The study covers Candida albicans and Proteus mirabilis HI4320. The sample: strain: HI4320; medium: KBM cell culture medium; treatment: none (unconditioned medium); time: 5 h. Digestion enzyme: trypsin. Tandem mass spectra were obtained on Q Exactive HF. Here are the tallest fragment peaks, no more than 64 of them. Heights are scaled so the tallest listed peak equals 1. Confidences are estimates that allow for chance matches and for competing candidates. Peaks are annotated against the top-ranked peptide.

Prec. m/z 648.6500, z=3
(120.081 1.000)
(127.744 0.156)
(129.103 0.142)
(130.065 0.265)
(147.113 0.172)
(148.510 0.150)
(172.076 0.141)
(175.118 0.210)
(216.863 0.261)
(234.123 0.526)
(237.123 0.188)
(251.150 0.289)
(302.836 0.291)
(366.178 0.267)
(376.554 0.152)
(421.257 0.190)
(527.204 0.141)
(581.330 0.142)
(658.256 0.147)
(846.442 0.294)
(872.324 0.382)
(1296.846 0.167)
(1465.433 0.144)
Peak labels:
120.081 → immonium F
872.324 → b(7)
846.442 → y(7)
251.150 → b(2)
366.178 → b(3)
175.118 → y(1)
421.257 → y(3)
Candidate: LHDMMEDLLAQPEVFR (confidence 90%)
PTMs: none | Elemental formula: C85H134N22O26S2 | Calculated monoisotopic mass: 1942.9281 Da | Mass error: +0.0 ppm | Cleavages seen: 6 of 15 | Source protein: JmjC domain-containing protein (PMI0883, B4EVF7) | Protein positions: 250-265 | Order not shown by the fragments: L1-H2, M4-D7, A10-E13, V14-F15